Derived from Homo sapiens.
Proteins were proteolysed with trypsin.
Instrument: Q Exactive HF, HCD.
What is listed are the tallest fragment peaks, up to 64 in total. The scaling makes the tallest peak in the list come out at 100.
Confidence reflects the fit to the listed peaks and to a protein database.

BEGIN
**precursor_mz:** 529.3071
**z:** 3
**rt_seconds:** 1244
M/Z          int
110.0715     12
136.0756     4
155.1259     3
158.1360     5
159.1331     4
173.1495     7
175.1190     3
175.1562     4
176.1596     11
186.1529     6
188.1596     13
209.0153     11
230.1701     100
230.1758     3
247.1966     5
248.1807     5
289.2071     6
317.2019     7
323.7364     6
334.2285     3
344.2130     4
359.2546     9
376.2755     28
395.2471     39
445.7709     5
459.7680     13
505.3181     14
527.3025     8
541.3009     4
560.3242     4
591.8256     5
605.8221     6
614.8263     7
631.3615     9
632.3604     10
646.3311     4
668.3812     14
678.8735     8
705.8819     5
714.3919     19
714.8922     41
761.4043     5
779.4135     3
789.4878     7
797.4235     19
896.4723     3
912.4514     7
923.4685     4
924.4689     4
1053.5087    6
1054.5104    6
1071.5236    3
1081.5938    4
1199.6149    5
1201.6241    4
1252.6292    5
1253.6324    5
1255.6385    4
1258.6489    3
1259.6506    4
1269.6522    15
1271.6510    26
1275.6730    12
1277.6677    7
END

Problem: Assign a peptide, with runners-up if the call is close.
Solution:
1) (+229.16)-SK(+229.16)DEYEK(+229.16) (very strong, 99%)

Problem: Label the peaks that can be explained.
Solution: 136.0756 Imm-Y, 230.1701 whole tag, 289.2071 a1, 317.2019 b1, 376.2755 y1, 395.2471 b3^2, 459.7680 b4^2, 505.3181 y2, 541.3009 b5^2, 605.8221 b6^2, 668.3812 y3, 779.4135 y4-H2O, 789.4878 b3, 797.4235 y4, 912.4514 y5, 1081.5938 b5

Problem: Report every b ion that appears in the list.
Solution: b1, b3, b4, b5 and b6.

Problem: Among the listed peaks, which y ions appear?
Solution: y1, y2, y3, y4 and y5.

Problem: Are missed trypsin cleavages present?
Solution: Total missed: 1 (after K2).